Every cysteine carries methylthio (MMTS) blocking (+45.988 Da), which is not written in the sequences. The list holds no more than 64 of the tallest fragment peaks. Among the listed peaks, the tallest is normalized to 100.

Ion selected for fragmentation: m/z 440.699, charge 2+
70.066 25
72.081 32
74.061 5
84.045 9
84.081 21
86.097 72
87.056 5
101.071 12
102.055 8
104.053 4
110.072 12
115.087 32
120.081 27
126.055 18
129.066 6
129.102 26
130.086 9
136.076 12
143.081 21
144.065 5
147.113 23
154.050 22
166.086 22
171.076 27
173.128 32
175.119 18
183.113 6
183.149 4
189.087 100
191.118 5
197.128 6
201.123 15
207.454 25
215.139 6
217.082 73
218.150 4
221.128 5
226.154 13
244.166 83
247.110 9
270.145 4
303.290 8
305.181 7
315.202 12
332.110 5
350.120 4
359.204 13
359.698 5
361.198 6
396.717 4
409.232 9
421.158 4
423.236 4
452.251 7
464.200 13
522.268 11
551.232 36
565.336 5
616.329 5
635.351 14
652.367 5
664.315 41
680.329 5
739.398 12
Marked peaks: y1 +K at 147.113; y2 +P at 244.166; y3 +A at 315.202; y4 +C at 464.200; y5 +S at 551.232; y6 +L at 664.315; b2 +SE at 217.082; y1-H2O at 129.102; y1-NH3 at 130.086; y2-H2O at 226.154; a2 at 189.087; internal-LS-CO at 173.128; internal-LS-H2O at 183.113; internal-LS at 201.123; internal-LSC-H2O at 332.110; internal-LSC at 350.120; internal-LSCA at 421.158; imm(P) at 70.066; imm(E-H2O) at 84.045; imm(K-NH3) at 84.081; imm(L/I) at 86.097; imm(E) at 102.055
Possible peptides:
- SELSCAPK (99%)
Elemental formula: C35H61N9O13S2
Share of listed intensity explained: 57%
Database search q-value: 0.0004
Protein: Coronin-1C (Coro1c, Q9WUM4)
Location: 420-427
Protein's organism: Mus musculus
Observed mass: 879.383 Da
Order not fixed by the main ion series: S1-E2

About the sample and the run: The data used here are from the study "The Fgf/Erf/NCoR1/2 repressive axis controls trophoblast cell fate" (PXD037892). The biological material was derived from Mus musculus. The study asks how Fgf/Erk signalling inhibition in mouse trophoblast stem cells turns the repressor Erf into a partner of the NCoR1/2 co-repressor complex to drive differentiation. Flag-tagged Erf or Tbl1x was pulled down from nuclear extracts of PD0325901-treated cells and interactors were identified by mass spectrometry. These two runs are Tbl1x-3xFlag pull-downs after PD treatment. Recorded for this sample: strain: TSGFP trophoblast stem cell line; material: trophoblast stem cells; genotype: Tbl1x-3xFlag overexpression; treatment: PD0325901; dose: 3 µM; extract: anti-FLAG co-immunoprecipitation of nuclear extract, on-bead digest; method: Q Exactive HF. Proteolysis was carried out with trypsin. Fragmentation method: HCD.